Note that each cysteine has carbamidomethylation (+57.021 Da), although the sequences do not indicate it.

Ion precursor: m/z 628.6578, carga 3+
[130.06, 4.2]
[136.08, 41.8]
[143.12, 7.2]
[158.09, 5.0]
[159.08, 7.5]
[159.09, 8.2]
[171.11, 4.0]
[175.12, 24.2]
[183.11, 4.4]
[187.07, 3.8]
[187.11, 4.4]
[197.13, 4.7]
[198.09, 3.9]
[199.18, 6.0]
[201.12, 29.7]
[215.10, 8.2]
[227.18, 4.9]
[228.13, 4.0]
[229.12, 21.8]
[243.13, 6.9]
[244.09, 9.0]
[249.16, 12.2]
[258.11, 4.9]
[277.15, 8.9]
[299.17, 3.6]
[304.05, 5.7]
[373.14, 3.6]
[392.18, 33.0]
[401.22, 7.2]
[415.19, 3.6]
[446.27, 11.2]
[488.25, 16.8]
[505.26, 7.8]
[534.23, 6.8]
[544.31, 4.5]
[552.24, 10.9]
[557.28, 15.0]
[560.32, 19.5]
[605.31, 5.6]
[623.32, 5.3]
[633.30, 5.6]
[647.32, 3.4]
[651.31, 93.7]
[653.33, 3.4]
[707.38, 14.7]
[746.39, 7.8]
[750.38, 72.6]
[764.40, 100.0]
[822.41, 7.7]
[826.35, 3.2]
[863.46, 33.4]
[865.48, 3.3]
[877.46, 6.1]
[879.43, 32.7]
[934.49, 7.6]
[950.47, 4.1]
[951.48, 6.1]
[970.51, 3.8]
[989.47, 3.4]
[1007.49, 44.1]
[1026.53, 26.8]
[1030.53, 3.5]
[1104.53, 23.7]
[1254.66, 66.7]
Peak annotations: 175.12 -> y1 +R; 446.27 -> y4 +SAI; 560.32 -> y5 +N; 707.38 -> y6 +F; 879.43 -> y8 +DG; 950.47 -> y9 +A; 1007.49 -> y10 +G; 229.12 -> b2 +EV; 552.24 -> b5 +HAD; 651.31 -> b6 +V; 764.40 -> b7 +L; 877.46 -> b8 +I; 934.49 -> b9 +G; 158.09 -> y1-NH3; 989.47 -> y10-H2O; 534.23 -> b5-H2O; 633.30 -> b6-H2O; 746.39 -> b7-H2O; 201.12 -> a2; 623.32 -> a6; 143.12 -> int IG-CO; 159.08 -> int SA; 171.11 -> int IG; 187.07 -> int AD; 187.11 -> int DV-CO; 199.18 -> int LI-CO; 215.10 -> int DV; 227.18 -> int LI; 244.09 -> int GAD
Assignment: EVHADVLIGADGFNSAIR, probability 95%
PTMs: none; Formula: C82H130N24O27; Calculated monoisotopic mass: 1882.9537 Da; Error: -1.1 ppm; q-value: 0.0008; Residues the ladder does not order: E1-V2, H3-D5, D11-G12, S15-I17

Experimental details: The specimen is from Pseudomonas aeruginosa BWHPSA046. The sample: strain: PAO1; material: total cell lysate; extract: streptavidin enrichment of desthiobiotin-clicked proteins. The proteins underwent trypsin digestion. The measurements were made on Q Exactive Plus. The peak lists were processed by MaxQuant, which moves fragments of known charge to their 1+ m/z.